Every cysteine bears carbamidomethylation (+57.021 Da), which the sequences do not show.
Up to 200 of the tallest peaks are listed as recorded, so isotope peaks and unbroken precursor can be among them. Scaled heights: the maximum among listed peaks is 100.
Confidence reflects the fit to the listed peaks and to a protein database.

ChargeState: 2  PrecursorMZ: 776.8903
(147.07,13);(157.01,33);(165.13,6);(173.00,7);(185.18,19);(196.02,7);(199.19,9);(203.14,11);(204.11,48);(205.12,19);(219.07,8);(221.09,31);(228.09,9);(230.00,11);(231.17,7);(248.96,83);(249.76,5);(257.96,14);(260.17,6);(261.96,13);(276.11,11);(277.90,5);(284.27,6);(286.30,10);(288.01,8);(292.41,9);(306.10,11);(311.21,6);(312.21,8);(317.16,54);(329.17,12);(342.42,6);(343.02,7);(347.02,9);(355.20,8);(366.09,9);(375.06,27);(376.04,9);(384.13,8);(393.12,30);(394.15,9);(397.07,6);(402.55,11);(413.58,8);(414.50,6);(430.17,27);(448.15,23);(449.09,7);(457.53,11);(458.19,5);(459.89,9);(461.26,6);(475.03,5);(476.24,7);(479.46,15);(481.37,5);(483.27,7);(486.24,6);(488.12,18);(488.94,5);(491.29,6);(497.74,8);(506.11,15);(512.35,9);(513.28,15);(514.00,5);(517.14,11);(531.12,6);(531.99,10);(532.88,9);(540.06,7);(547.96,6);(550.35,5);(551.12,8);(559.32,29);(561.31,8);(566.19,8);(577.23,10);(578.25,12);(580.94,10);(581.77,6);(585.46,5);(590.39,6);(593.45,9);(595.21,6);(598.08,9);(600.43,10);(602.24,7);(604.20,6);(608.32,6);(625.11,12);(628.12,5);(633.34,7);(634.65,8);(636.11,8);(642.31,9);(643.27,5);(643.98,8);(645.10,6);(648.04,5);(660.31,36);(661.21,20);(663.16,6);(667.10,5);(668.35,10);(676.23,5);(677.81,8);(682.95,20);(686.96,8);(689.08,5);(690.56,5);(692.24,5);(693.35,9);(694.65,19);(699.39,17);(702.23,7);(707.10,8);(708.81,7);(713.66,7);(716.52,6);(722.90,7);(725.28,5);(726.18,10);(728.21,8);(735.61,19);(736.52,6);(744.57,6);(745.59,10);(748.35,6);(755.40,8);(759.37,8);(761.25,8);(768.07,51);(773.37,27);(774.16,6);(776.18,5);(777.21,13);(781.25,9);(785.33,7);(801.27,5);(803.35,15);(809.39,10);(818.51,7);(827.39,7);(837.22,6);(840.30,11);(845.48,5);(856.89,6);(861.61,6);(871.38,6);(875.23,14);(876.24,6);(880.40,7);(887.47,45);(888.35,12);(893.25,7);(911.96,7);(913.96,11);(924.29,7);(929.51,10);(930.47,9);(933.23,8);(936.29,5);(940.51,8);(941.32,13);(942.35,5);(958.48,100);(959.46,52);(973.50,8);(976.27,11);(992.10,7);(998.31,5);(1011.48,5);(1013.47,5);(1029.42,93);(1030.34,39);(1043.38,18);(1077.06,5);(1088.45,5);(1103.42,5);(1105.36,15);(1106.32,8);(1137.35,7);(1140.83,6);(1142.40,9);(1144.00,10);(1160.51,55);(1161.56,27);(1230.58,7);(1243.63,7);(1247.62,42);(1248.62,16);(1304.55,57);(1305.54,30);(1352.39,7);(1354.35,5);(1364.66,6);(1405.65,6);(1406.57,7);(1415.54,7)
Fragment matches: y_1+ +K 147.07; y_2+ +G 204.11; y_3+ +L 317.16; y_4+ +I 430.17; y_5+ +E 559.32; y_6+ +T 660.31; y_7+ +L 773.37; y_8+ +N 887.47; y_9+ +A 958.48; y_10+ +A 1029.42; y_11+ +M 1160.51; y_11++ 580.94; y_12+ +S 1247.62; y_13+ +G 1304.55; y_14+ +T 1405.65; b_2+ +M[Oxidation]T 248.96; b_3+ +G 306.10; b_4+ +S 393.12; b_6+ +MA 595.21; b_9+ +ANL 893.25; b_14+ 1406.57; y_6-H2O+ 642.31; y_7-H2O+ 755.40; y_9-H2O+ 940.51; y_10-H2O+ 1011.48; y_12-NH3+ 1230.58; b_3-H2O+ 288.01; b_4-H2O+ 375.06; b_5-H2O+ 506.11; b_6-H2O+ 577.23; b_9-H2O+ 875.23; b_10-H2O+ 976.27; b_11-H2O+ 1105.36; a_2+ 221.09; p-H2O++ 768.07; b_4-H2O+ 13C 376.04; b_4+ 13C 394.15; y_6+ 13C 661.21; y_8+ 13C 888.35; y_9+ 13C 959.46; y_10+ 13C 1030.34; b_11-H2O+ 13C 1106.32; y_11+ 13C 1161.56; y_12+ 13C 1248.62; y_13+ 13C 1305.54
Plausible peptides:
1. M[Oxidation]TGSMAANLTEILGK: 99%
PTMs: oxidation on M1; Precursor error: +1.5 ppm; Explained intensity: 49%; Backbone bonds with an ion: 14 of 14; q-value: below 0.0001; Measured neutral mass: 1551.766 Da; Stretches of unproven order: none

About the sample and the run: Species sampled: Filifactor alocis. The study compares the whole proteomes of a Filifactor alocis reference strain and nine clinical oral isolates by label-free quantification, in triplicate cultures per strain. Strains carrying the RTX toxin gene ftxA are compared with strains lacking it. Recorded for this sample: material: cells; medium: fastidious anaerobe agar; time: 3 days; extract: tryptic digest (PreOmics iST). Digestion of the proteins employed trypsin. Which instrument and fragmentation? Orbitrap Fusion and HCD. Fragment masses are of low resolution, good to about 0.5 m/z.